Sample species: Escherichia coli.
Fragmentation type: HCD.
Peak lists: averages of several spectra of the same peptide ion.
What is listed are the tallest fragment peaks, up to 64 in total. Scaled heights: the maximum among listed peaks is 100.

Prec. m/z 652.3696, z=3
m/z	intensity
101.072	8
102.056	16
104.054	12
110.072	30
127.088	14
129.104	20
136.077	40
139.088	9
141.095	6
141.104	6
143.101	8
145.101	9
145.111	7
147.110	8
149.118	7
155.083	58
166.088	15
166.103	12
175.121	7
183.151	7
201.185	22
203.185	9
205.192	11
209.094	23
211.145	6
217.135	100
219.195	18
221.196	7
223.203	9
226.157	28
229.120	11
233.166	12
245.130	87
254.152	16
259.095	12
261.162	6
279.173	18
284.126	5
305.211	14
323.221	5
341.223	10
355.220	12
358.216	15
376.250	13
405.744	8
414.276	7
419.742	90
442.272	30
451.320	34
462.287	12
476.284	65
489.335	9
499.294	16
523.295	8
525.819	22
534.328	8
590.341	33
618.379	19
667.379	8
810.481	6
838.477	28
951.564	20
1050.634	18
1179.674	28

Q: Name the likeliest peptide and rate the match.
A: [iTRAQ8plex]-HGPLEIVEPGVPFLF
Match confidence: high
Runners-up: nothing close

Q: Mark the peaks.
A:
y_1 +F 166.09
y_2 +L 279.17
y_4 +PF 523.30
b_1 +[iTRAQ8plex]-H 442.27
b_2 +G 499.29
b_4²⁺ +PL 355.22
b_5 +E 838.48
b_5²⁺ 419.74
b_6 +I 951.56
b_6²⁺ 476.28
b_7 +V 1050.63
b_7²⁺ 525.82
b_8 +E 1179.67
b_8²⁺ 590.34
b_10²⁺ +PG 667.38
y_2-H2O 261.16
a_1 414.28
a_5 810.48
int PGV 254.15
int EPG 284.13
int PFL 358.22
immonium E 102.06
immonium H 110.07
cleaved tag 305.21

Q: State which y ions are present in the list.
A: y1, y2 and y4.

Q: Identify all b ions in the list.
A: b1, b2, b4, b5, b6, b7, b8 and b10.

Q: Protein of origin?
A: Fructoselysine 6-phosphate deglycase (frlB, P0AC00), residues 249 to 263.

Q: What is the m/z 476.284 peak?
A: mz=476.284; ion=b_6²⁺; description=the first 6 residues (HGPLEI), charge 2+